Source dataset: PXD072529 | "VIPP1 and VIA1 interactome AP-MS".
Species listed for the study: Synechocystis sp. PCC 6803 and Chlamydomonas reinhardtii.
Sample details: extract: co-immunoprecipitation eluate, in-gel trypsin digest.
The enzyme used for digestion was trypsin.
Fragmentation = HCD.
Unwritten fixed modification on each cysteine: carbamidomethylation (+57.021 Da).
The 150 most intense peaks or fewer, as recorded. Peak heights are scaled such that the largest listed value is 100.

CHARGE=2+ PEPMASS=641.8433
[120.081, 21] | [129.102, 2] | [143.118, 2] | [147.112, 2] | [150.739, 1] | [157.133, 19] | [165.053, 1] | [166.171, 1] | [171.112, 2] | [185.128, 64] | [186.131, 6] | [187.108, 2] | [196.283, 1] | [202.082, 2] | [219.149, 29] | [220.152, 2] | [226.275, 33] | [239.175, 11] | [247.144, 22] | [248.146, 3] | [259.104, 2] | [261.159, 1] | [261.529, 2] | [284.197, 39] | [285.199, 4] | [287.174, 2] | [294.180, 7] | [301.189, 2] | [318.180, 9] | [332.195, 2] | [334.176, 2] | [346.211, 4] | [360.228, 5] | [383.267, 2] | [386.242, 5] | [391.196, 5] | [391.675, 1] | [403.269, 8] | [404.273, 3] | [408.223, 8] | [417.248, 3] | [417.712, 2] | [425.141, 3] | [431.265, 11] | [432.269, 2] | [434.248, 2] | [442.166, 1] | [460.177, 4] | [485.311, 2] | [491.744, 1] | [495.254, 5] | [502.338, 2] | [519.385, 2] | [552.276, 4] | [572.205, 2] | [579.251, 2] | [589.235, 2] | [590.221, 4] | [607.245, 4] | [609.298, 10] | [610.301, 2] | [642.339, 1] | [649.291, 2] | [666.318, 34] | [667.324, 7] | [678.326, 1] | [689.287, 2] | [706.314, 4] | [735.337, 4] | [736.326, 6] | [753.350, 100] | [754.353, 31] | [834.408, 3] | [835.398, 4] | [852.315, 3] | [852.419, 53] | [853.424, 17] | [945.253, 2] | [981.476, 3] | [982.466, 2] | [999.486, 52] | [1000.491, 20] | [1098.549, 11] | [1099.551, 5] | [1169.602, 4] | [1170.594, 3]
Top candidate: LAVFVSGGGSNFK (confidence 0.99)
Modified residues: none
Theoretical neutral mass: 1281.6717 Da
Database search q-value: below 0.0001
Peak assignments: 120.081 (immonium F); 129.102 (y1-H2O); 143.118 (internal AV-CO); 147.112 (y1); 157.133 (a2); 171.112 (internal AV); 185.128 (b2); 186.131 (b2 iso1); 187.108 (internal VS); 202.082 (internal SN); 219.149 (internal VF-CO); 220.152 (internal VF-CO iso1); 247.144 (internal VF); 248.146 (internal VF iso1); 259.104 (internal GSN); 284.197 (b3); 285.199 (b3 iso1); 294.180 (y2); 318.180 (internal AVF); 334.176 (internal FVS); 346.211 (internal VFV); 391.196 (y3-NH3); 403.269 (a4); 404.273 (a4 iso1); 408.223 (y3); 417.248 (internal AVFV); 417.712 (y9-H2O²⁺); 431.265 (b4); 432.269 (b4 iso1); 495.254 (y4); 552.276 (y5); 609.298 (y6); 610.301 (y6 iso1); 649.291 (y7-NH3); 666.318 (y7); 667.324 (y7 iso1); 735.337 (y8-H2O); 736.326 (y8-NH3); 753.350 (y8); 754.353 (y8 iso1); 834.408 (y9-H2O); 835.398 (y9-NH3); 852.419 (y9); 853.424 (y9 iso1); 981.476 (y10-H2O); 982.466 (y10-NH3); 999.486 (y10); 1000.491 (y10 iso1); 1098.549 (y11); 1099.551 (y11 iso1); 1169.602 (y12)